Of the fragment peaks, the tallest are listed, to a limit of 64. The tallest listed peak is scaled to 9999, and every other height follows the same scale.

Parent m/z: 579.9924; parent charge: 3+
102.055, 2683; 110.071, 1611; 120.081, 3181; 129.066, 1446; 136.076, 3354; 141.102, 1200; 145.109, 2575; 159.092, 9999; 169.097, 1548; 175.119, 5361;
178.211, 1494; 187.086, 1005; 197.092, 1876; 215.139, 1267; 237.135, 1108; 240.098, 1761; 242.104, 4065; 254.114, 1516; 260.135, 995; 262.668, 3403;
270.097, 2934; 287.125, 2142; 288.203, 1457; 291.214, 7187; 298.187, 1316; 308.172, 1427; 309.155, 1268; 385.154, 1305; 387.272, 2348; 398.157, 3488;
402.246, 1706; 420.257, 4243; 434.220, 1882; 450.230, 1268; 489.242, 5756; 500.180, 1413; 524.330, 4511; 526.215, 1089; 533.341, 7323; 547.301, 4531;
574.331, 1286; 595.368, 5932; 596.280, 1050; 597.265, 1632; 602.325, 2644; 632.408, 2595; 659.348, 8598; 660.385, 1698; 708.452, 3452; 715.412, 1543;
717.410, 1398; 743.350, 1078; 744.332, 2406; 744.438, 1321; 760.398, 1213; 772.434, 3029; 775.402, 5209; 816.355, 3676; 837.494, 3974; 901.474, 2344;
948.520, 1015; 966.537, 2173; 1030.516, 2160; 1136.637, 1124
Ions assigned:
* 175.119 = y1 +R
* 288.203 = y2 +L
* 387.272 = y3 +V
* 524.330 = y4 +H
* 262.668 = y4^2
* 595.368 = y5 +A
* 298.187 = y5^2
* 708.452 = y6 +L
* 837.494 = y7 +E
* 966.537 = y8 +E
* 1136.637 = y10 +GL
* 489.242 = b3 +[iTRAQ4plex]-TEN
* 602.325 = b4 +L
* 659.348 = b5 +G
* 772.434 = b6 +L
* 901.474 = b7 +E
* 1030.516 = b8 +E
* 948.520 = y8-18
* 574.331 = a4
* 744.438 = a6
* 308.172 = AHV internal
* 102.055 = immonium E
* 110.071 = immonium H
* 145.109 = intact tag
Putative peptide: [iTRAQ4plex]-TENLGLEELAHVLR (0.99)
Mods: an iTRAQ 4-plex tag on the N-terminus | Elemental formula: C73[13C]3H128N21[15N]O24 | Intensity explained: 41% | Backbone bonds with an ion: 11 of 13 | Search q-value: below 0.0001 | Order not fixed by the main ion series: T1-N3

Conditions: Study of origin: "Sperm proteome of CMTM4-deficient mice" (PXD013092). The material is from Mus musculus. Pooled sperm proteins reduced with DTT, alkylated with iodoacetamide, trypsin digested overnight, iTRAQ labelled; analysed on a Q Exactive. Conditions of this sample: material: sperm; itraq mix: Cmtm4 knockout and wild type. Digestion enzyme: trypsin. Spectrometer: Q Exactive.